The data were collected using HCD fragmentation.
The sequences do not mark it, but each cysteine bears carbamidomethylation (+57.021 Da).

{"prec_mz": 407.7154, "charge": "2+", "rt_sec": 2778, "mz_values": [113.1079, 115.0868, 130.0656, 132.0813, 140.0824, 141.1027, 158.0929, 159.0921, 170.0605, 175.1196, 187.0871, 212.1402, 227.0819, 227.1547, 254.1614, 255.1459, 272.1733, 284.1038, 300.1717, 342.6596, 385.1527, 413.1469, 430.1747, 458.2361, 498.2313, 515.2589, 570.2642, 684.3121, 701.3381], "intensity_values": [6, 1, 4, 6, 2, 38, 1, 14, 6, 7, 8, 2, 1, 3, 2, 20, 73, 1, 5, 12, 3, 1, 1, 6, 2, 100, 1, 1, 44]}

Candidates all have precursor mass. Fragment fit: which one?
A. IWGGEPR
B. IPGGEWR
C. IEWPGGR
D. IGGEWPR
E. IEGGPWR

A

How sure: very strong
Interpreted peaks: 175.1196 -> y1 +R, 272.1733 -> y2 +P, 458.2361 -> y4 +GE, 515.2589 -> y5 +G, 701.3381 -> y6 +W, 300.1717 -> b2 +IW, 158.0929 -> y1-NH3, 254.1614 -> y2-H2O, 255.1459 -> y2-NH3, 498.2313 -> y5-NH3, 684.3121 -> y6-NH3, 342.6596 -> y6-NH3 2+, 430.1747 -> int. WGGE, 159.0921 -> Imm-W